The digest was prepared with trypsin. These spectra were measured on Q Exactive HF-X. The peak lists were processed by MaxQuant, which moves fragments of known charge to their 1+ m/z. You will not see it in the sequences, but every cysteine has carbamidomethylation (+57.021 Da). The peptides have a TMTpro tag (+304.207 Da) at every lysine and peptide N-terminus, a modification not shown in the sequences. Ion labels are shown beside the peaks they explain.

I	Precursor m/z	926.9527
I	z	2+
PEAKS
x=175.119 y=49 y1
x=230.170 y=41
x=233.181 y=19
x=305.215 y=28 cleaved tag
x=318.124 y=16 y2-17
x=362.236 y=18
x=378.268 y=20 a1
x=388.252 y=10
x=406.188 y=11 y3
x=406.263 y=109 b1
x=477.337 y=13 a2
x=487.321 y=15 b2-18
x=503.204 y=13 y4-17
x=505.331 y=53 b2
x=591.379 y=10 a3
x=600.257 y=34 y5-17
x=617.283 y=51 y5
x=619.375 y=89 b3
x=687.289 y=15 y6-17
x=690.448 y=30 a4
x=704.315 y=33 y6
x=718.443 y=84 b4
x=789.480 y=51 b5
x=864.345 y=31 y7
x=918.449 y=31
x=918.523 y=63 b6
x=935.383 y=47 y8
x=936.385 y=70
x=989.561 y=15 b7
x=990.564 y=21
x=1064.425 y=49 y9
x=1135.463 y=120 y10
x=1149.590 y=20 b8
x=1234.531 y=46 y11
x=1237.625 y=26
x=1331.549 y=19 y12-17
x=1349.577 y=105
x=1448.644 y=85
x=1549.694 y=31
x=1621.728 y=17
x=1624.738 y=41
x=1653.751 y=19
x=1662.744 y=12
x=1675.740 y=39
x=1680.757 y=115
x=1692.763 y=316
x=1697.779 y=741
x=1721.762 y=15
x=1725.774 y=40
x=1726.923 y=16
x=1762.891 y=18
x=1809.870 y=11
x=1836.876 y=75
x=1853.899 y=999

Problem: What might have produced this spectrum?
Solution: TVNVAEACSPNACR - secure, 99%